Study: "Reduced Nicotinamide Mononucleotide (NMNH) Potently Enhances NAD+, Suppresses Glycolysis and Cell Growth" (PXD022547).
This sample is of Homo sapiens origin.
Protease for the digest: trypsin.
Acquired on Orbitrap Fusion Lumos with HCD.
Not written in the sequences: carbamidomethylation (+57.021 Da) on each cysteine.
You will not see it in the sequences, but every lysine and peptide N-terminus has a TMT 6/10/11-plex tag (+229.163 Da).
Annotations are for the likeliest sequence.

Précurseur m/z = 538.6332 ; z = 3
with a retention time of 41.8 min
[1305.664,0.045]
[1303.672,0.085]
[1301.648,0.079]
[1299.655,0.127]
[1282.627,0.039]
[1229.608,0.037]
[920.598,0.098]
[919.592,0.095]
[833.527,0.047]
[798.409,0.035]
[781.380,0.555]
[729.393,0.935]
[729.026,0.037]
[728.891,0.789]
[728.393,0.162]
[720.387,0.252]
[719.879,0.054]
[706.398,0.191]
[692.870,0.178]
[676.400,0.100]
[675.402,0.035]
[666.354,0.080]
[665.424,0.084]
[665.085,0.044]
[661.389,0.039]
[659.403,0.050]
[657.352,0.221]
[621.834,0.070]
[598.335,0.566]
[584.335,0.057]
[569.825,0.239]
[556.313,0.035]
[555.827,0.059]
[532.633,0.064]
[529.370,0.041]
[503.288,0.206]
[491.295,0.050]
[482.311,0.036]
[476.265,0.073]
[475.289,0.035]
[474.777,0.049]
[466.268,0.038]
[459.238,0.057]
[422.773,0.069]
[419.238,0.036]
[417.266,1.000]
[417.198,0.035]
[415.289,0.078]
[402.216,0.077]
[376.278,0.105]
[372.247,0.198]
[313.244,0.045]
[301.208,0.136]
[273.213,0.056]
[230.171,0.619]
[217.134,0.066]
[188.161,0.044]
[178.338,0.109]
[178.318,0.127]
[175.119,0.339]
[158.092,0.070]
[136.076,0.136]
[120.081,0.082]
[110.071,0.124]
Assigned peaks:
120.081: F immonium
136.076: Y immonium
158.092: y1-NH3
175.119: y1
230.171: whole tag
273.213: a1
301.208: b1
372.247: b2
402.216: y3-NH3
415.289: int(KG)
417.266: y5^2
419.238: y3
459.238: y4-NH3
466.268: y6-NH3^2
474.777: y6^2
475.289: a3
476.265: y4
503.288: b3
532.633: p-H2O^3
556.313: y7^2
569.825: b6^2
598.335: b7^2
621.834: y8^2
657.352: y9^2
666.354: b4
781.380: b5
833.527: y5
Peptide matches:
* AAMYDKGPFR (confidence 0.99)
Chemical formula: C68[13C]8H118N16[15N]2O18S | Matched intensity: 53% | Bond coverage: 8 of 9 | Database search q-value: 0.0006 | Protein match: NAD(P)H dehydrogenase [quinone] 1 (NQO1, P15559) | Residues: 130-139 | Organism: Homo sapiens | Precursor neutral mass: 1612.878 Da